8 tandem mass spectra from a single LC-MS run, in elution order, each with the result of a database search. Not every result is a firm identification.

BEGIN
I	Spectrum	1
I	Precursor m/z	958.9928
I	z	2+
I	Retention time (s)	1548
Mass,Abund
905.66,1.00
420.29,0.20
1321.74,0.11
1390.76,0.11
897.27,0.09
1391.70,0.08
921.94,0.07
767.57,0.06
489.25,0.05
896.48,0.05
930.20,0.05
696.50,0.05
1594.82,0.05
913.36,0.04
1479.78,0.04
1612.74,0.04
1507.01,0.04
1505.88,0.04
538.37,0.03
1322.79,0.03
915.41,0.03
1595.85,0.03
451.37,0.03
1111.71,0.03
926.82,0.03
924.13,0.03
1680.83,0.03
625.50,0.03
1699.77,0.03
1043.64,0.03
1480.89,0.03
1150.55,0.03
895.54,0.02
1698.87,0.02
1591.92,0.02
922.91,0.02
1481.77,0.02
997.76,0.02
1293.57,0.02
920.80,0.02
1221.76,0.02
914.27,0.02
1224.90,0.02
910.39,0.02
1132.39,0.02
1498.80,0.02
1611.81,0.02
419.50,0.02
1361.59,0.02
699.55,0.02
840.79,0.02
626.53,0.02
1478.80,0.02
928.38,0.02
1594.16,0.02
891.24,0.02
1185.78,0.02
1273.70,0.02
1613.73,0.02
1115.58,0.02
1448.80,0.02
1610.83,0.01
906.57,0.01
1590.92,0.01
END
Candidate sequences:
* [iTRAQ8plex]-DC[Carbamidomethyl]P[Oxidation]LNTEAASSK[iTRAQ8plex] [70%]
Neutral mass: 1915.971 Da
Peak labels:
b(1): 420.29
y(1): 451.37
y(2): 538.37
y(3): 625.50
y(4): 696.50
y(5): 767.57
y(6): 896.48
y(8): 1111.71
b(7): 1150.55
b(8): 1221.76
y(11)-H2O: 1479.78
y(11)-H2O isotope: 1480.89

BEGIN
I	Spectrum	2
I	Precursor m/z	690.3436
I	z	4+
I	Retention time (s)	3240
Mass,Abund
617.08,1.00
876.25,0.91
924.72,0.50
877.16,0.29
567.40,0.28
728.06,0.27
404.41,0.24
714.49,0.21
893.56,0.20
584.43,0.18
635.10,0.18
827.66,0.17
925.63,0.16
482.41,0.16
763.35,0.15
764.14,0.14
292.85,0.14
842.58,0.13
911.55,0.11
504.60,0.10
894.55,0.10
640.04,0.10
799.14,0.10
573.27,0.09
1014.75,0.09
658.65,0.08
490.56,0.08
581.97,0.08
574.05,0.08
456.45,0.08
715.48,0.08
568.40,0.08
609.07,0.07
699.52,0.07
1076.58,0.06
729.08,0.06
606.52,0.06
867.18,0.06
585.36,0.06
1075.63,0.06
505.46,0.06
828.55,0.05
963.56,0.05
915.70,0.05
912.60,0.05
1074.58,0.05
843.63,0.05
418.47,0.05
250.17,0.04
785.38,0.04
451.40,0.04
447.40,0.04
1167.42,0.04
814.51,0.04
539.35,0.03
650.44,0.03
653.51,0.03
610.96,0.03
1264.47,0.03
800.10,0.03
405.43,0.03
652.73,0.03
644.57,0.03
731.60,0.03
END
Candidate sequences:
* [iTRAQ8plex]-VYFQS[Dehydrated]PPGAAGEGPGGADDDGPVRR [90%]
Monoisotopic mass: 2757.3414 Da
Neutral mass: 2757.345 Da
Peak labels:
y(5)++: 292.85
b(1): 404.41
b(1) isotope: 405.43
a(2): 539.35
b(2): 567.40
b(2) isotope: 568.40
b(8)++: 581.97
y(5): 584.43
y(5) isotope: 585.36
y(12)++: 606.52
y(20)+++: 617.08
y(13)++: 635.10
y(21)+++: 640.04
b(3): 714.49
b(3) isotope: 715.48
y(15)++: 728.06
y(16)++: 763.35
y(17)++: 799.14
y(18)++: 827.66
b(4): 842.58
b(4) isotope: 843.63
y(19)++: 876.25
b(5)-H2O: 893.56
b(5): 911.55
b(5) isotope: 912.60
y(20)++: 924.72

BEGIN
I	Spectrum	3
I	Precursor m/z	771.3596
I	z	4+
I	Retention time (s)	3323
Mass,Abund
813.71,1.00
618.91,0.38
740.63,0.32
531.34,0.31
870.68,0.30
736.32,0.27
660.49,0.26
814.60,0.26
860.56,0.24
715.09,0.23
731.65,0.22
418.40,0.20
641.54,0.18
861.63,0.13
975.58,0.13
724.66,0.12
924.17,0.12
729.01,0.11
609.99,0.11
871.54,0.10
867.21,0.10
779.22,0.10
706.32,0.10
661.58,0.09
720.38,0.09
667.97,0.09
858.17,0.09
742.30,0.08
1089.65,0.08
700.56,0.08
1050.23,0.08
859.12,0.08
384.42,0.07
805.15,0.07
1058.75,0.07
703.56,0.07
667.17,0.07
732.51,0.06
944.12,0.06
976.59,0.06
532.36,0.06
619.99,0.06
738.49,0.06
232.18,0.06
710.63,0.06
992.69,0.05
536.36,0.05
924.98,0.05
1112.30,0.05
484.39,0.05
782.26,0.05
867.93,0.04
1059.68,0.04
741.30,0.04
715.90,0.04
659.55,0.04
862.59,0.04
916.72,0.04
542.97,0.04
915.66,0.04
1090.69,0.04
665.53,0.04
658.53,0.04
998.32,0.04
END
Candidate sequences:
* [iTRAQ8plex]-LIEAEDNM[Oxidation]NC[Carbamidomethyl]QM[Dioxidation]SNITVTYRDGR [85%]
Monoisotopic mass: 3081.4108 Da
Neutral mass: 3081.409 Da
Peak labels:
y(2): 232.18
y(6)++: 384.42
b(1): 418.40
y(8)++: 484.39
b(2): 531.34
b(2) isotope: 532.36
b(8)++: 618.91
y(11)++: 641.54
b(3): 660.49
b(3) isotope: 661.58
b(4): 731.65
b(4) isotope: 732.51
y(14)-H2O++: 858.17
b(5): 860.56
b(5) isotope: 861.63
y(14)++: 867.21
y(15)++: 924.17
b(6): 975.58
b(6) isotope: 976.59
b(15)++: 1058.75
b(7): 1089.65
b(7) isotope: 1090.69

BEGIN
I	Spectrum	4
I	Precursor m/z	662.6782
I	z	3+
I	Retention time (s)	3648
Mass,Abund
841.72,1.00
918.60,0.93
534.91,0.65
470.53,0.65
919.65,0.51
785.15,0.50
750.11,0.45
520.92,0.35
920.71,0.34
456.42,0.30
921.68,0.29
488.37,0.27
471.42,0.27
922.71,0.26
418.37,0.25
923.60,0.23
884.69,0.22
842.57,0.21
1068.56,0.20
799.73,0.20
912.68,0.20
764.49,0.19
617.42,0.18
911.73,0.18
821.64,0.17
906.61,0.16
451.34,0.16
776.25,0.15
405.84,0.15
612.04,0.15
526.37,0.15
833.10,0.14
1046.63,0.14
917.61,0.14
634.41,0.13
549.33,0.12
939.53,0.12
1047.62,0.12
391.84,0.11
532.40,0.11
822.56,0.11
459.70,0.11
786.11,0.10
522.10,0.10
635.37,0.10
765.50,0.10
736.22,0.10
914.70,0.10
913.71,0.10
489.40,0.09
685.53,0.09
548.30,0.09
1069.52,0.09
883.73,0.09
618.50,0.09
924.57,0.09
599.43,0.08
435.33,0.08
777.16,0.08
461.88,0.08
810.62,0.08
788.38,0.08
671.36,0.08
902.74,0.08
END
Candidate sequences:
* [iTRAQ8plex]-INQQEEPGFEVITR plus a sodium ion in place of a proton (+21.982 Da), site not determined [90%]
Neutral mass: 1985.013 Da
Peak labels:
b(1): 418.37
y(4): 488.37
y(4) isotope: 489.40
b(2): 532.40
b(6)++ or y(9)++: 534.91
y(5)-H2O: 599.43
b(8)++: 612.04
y(5): 617.42
y(5) isotope: 618.50
b(9)++: 685.53
b(10)++: 750.11
y(6): 764.49
y(6) isotope: 765.50
y(13)++: 785.15
b(4): 788.38
b(11)++: 799.73
b(13)++: 906.61
b(5): 917.61
y(8): 918.60
y(8) isotope: 919.65
b(6): 1068.56

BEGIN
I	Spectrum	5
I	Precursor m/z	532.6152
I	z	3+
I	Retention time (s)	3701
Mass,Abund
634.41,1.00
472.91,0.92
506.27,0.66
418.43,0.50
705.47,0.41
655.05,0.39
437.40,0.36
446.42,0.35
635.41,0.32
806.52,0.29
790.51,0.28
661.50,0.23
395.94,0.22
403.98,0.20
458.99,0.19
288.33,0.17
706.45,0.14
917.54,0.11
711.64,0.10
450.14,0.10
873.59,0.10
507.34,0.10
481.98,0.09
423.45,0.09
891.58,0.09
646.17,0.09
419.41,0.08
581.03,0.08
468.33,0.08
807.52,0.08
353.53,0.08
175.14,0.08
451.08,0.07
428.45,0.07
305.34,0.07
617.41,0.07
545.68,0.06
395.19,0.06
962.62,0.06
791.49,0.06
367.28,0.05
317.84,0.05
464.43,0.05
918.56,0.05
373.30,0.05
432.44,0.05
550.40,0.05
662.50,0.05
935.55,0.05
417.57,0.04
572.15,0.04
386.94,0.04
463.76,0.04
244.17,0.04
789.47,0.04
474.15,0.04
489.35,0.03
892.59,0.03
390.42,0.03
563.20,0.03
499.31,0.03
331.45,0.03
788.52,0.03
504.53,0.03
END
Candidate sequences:
* [iTRAQ8plex]-LDQETAQW[Dioxidation]LR [90%]
Monoisotopic mass: 1594.8258 Da
Neutral mass: 1594.824 Da
Peak labels:
y(1): 175.14
y(2): 288.33
y(4)++: 317.84
y(5)++: 353.53
a(1): 390.42
y(6)++: 403.98
b(1): 418.43
b(1) isotope: 419.41
b(5)-H2O++: 437.40
b(5)++: 446.42
y(7)++: 468.33
b(6)-H2O++: 472.91
b(6)++: 481.98
y(3)-NH3: 489.35
y(3): 506.27
y(3) isotope: 507.34
y(4)-NH3: 617.41
y(4): 634.41
y(4) isotope: 635.41
b(8)-H2O++: 646.17
b(8)++: 655.05
b(3): 661.50
b(3) isotope: 662.50
y(5): 705.47
y(5) isotope: 706.45
b(9)++: 711.64
y(6)-H2O: 788.52
y(6)-NH3: 789.47
b(4): 790.51
b(4) isotope: 791.49
y(6): 806.52
y(6) isotope: 807.52
b(5)-H2O: 873.59
b(5): 891.58
b(5) isotope: 892.59
y(7)-H2O: 917.54
y(7): 935.55
b(6): 962.62

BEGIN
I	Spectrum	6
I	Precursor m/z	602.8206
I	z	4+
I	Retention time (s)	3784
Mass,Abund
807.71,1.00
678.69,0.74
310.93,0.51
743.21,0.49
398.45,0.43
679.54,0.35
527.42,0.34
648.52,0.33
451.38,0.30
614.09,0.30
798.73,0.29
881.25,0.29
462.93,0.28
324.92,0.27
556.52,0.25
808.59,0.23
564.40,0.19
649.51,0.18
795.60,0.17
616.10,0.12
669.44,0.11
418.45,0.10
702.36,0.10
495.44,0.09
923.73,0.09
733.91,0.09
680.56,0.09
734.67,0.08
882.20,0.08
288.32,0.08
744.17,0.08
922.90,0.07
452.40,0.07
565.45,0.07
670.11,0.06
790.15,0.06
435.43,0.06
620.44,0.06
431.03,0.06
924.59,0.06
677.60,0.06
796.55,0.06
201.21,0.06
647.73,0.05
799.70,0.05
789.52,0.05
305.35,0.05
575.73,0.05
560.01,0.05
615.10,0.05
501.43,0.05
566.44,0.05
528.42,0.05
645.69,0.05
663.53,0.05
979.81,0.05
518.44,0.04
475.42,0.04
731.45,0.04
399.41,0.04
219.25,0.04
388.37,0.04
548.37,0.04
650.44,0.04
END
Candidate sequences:
* [iTRAQ8plex]-LT[Dehydrated]FM[Oxidation]EEEDK[iTRAQ8plex]DLYIR [90%]
Monoisotopic mass: 2407.2555 Da
Neutral mass: 2407.253 Da
Peak labels:
y(2): 288.32
b(3)++: 324.92
b(4)++: 398.45
b(1): 418.45
y(3): 451.38
y(3) isotope: 452.40
b(5)++: 462.93
b(2): 501.43
b(6)++: 527.42
y(6)++: 556.52
y(4): 564.40
y(4) isotope: 565.45
y(7)++: 614.09
a(3): 620.44
b(3): 648.52
y(8)-H2O++: 669.44
y(8)++: 678.69
y(5): 679.54
y(5) isotope: 680.56
y(9)++: 743.21
b(4): 795.60
b(4) isotope: 796.55
y(10)-H2O++: 798.73
y(10)++: 807.71
y(11)++: 881.25
b(11)++: 979.81

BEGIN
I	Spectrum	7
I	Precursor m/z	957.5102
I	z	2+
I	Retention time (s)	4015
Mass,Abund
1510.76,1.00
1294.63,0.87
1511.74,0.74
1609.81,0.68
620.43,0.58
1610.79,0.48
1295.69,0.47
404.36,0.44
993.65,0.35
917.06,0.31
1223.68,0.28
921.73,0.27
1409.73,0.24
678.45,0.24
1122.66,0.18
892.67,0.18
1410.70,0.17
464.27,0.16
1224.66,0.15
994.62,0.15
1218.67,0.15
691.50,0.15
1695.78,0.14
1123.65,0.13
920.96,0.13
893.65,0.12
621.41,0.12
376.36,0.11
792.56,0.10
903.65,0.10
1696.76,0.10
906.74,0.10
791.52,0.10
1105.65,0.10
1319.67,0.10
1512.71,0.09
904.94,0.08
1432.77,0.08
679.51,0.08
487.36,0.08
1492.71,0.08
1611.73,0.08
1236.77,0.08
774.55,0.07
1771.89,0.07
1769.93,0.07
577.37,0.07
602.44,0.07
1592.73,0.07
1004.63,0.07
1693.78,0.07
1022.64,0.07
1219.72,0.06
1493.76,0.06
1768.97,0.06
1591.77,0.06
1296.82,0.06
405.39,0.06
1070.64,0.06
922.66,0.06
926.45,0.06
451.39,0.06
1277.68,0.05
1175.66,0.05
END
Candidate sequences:
* [iTRAQ8plex]-VTDATETTITISW[Oxidation]R [70%]
Neutral mass: 1913.006 Da
Peak labels:
a(1): 376.36
b(1): 404.36
b(1) isotope: 405.39
y(3): 464.27
b(2)-H2O: 487.36
y(4): 577.37
b(3)-H2O: 602.44
b(3): 620.43
b(3) isotope: 621.41
y(5): 678.45
y(5) isotope: 679.51
b(4): 691.50
y(6): 791.52
b(5): 792.56
y(7): 892.67
y(7) isotope: 893.65
b(6)-H2O: 903.65
b(6): 921.73
b(6) isotope: 922.66
y(8): 993.65
y(8) isotope: 994.62
b(7)-H2O: 1004.63
b(7): 1022.64
b(8)-H2O or y(9)-NH3: 1105.65
y(9): 1122.66
b(8): 1123.65
b(9)-H2O: 1218.67
y(10): 1223.68
y(10) isotope: 1224.66
b(9): 1236.77
y(11)-NH3: 1277.68
y(11): 1294.63
y(11) isotope: 1295.69
y(12): 1409.73
y(12) isotope: 1410.70
b(11)-H2O: 1432.77
y(13)-H2O: 1492.71
y(13): 1510.76
y(13) isotope: 1511.74

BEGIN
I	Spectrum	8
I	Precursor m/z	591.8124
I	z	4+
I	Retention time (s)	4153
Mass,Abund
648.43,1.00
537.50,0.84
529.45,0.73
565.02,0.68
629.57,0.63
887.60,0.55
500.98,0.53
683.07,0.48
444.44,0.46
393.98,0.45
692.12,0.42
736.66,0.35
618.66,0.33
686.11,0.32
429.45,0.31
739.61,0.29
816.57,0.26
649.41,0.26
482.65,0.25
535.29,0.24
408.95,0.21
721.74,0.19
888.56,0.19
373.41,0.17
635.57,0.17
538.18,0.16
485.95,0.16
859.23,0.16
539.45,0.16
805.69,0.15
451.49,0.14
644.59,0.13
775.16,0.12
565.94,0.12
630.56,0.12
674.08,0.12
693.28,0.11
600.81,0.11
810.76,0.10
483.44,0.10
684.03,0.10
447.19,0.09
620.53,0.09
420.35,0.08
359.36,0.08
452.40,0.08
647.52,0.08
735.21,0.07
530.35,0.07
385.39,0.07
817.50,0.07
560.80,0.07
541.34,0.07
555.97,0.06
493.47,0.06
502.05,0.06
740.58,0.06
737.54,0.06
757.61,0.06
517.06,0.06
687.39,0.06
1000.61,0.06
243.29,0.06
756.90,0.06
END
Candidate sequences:
* [iTRAQ8plex]-DDLPAALEASIAC[Carbamidomethyl]H[Oxidation]EK[iTRAQ8plex] [75%]
Neutral mass: 2363.220 Da
Peak labels:
b(1): 420.35
y(1): 451.49
y(10)+++: 493.47
b(2): 535.29
y(6)++: 539.45
b(9)++: 600.81
y(8)++: 618.66
a(3): 620.53
b(10)-H2O++: 635.57
b(10)++: 644.59
b(3): 648.43
b(3) isotope: 649.41
y(9)-H2O++: 674.08
y(9)++: 683.07
b(11)-H2O++: 692.12
b(12)++: 736.66
y(10)++: 739.61
y(11)++: 775.16
y(12)++: 810.76
b(5) or b(13)++: 816.57
y(13)++: 859.23
b(6): 887.60
b(6) isotope: 888.56
b(7): 1000.61

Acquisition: Species sampled: Rattus rattus. Recorded for this sample: material: INS-1E insulinoma cells; strain: INS-1E. Protein cleavage by trypsin. Instrument = LTQ Orbitrap Velos; fragmentation = CID. Expect fragment mass errors of up to 0.5 m/z.